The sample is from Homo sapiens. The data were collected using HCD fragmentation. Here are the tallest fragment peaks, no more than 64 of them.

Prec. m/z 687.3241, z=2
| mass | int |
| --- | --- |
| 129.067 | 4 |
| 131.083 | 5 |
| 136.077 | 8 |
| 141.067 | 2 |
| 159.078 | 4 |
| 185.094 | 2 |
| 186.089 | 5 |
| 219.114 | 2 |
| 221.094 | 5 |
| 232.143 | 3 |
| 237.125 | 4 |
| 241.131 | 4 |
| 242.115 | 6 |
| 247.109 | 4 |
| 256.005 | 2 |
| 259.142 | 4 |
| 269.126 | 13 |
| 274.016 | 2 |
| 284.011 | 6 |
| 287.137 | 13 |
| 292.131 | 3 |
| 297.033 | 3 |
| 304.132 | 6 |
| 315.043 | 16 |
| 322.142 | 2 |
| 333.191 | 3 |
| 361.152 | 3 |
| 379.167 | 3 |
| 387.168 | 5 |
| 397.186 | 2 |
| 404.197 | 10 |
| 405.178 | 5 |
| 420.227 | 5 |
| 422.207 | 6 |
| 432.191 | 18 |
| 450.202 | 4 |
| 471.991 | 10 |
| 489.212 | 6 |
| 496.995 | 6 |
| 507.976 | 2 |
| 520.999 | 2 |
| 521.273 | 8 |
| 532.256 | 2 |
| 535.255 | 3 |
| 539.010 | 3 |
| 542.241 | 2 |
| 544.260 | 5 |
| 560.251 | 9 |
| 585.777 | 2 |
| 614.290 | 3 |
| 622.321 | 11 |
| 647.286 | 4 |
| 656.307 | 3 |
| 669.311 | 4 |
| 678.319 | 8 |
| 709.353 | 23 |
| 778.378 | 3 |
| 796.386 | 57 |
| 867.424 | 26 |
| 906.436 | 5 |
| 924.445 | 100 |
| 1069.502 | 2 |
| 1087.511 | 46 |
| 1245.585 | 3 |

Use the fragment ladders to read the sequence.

The precursor at m/z 687.3241, charge 2+, has a neutral mass of 1372.634 Da.

y series, read from the C-terminus, beginning at water plus a proton (19.018):
y2 232.143: +213.125 = possibly G + R, or N + V (order not shown)
y3 333.191: +101.048 = T
y4 420.227: +87.036 = S
y5 521.273: +101.046 = T
y6 622.321: +101.048 = T
y7 709.353: +87.032 = S
y8 796.386: +87.033 = S
y9 867.424: +71.038 = A
y10 924.445: +57.021 = G
y11 1087.511: +163.066 = Y
y13 1245.585: +158.074 = possibly A + S, or G + T (order not shown)
Interval from the last y ion to the full peptide (MH+): 128.06 = possibly Q, or A + G (order not shown)

Series: b; read from: N-terminus; start: a proton (1.007):
b 129.067: +128.060 = possibly Q, or A + G (order not shown)
b 186.089: +57.022 = G
b 287.137: +101.048 = T
b 450.202: +163.065 = Y

Partial sequence: [gap 128.060]GTYGASSTTST[gap 213.125].

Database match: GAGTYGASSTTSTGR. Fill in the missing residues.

128.060: GA, 128.059 by calculation
213.125: GR, 213.123 by calculation
Peptide mass: 1372.622 Da (calculated).

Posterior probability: 99%
Peak identities:
| m/z | ion |
|---|---|
| 924.445 | y10 |
| 796.386 | y8 |
| 1087.511 | y11 |
| 867.424 | y9 |
| 709.353 | y7 |
| 432.191 | b5-18 |
| 269.126 | b4-18 |
| 287.137 | b4 |
| 622.321 | y6 |
| 560.251 | b7-18 |
| 678.319 | parent-18(2+) |
| 136.077 | Y immonium |
| 521.273 | y5 |
| 489.212 | b6-18 |
| 422.207 | a5 |
| 304.132 | int. GTY-18 |
| 420.227 | y4 |
| 544.260 | y11(2+) |
| 906.436 | y10-18 |
| 131.083 | int. GT-28 |
| 221.094 | int. YG |
| 186.089 | b3 |
| 129.067 | b2 |
| 159.078 | int. GT |
| 647.286 | b8-18 |
| 259.142 | a4 |
| 450.202 | b5 |
| 614.290 | y13-18(2+) |
| 333.191 | y3 |
| 232.143 | y2 |
| 379.167 | int. GTYG |
| 1245.585 | y13 |
| 292.131 | int. YGA |
| 535.255 | y11-18(2+) |
| 778.378 | y8-18 |
| 1069.502 | y11-18 |
| 322.142 | int. GTY |
| 585.777 | y12-18(2+) |
| 141.067 | int. GT-18 |